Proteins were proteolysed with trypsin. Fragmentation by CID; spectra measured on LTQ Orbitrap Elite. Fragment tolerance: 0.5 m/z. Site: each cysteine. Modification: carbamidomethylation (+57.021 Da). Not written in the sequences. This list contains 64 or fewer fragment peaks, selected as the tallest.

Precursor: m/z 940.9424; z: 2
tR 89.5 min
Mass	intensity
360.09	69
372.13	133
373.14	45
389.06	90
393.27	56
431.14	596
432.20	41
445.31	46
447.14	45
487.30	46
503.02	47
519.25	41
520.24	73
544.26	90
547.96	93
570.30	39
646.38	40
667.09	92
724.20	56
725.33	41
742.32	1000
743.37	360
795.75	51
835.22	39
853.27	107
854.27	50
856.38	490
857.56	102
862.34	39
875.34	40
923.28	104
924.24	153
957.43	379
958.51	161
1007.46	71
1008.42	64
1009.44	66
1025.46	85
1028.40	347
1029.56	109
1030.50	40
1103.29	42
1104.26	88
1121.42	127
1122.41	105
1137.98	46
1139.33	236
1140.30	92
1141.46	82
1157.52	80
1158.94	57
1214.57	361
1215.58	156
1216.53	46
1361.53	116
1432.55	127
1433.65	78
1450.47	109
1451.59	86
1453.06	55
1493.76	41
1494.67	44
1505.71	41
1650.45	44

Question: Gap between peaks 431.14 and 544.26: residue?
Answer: Difference 113.12, in line with leucine or isoleucine (L/I) (residue mass 113.08).

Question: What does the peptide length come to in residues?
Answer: Its length is 17 residues.

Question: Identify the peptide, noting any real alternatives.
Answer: MQEMFGEATNPTIAQGR (confidence 99%)

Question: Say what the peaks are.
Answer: y3 at 360.09, b3-17 at 372.13, b3-17+i at 373.14, b3 at 389.06, y4 at 431.14, y4+i at 432.20, b4-17 at 503.02, b4 at 520.24, y5 at 544.26, b5 at 667.09, b6 at 724.20, y7 at 742.32, y7+i at 743.37, b7-18 at 835.22, b7 at 853.27, b7+i at 854.27, y8 at 856.38, y8+i at 857.56, y16^2 at 875.34, b8 at 924.24, y9 at 957.43, y9+i at 958.51, b9-18 at 1007.46, b9 at 1025.46, y10 at 1028.40, y10+i at 1029.56, b10-18 at 1121.42, b10-18+i at 1122.41, b10 at 1139.33, b10+i at 1140.30, y11 at 1157.52, y12 at 1214.57, y12+i at 1215.58, y13 at 1361.53, b13-18 at 1432.55, b13 at 1450.47, b13+i at 1451.59